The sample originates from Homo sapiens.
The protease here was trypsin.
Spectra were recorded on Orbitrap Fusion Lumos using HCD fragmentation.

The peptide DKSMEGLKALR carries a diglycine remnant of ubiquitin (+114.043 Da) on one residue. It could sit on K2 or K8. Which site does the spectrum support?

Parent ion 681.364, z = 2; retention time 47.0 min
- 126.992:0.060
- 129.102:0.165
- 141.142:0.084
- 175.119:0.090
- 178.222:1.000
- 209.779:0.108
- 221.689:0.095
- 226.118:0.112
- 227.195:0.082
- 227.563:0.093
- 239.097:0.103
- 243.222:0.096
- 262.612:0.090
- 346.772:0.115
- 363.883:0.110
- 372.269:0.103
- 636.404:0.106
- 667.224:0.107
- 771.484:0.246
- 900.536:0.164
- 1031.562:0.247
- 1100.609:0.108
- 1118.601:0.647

The modification is located at K8, i.e. DKSMEGLK(+114.04)ALR. K8, not K2, is consistent with y6 at 771.484, y8 at 1031.562 and y9 at 1118.601.

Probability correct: 0.99
Identified fragments: y1 (175.119), b2-H2O (226.118), y6 (771.484), y7 (900.536), y8 (1031.562), y9 (1118.601)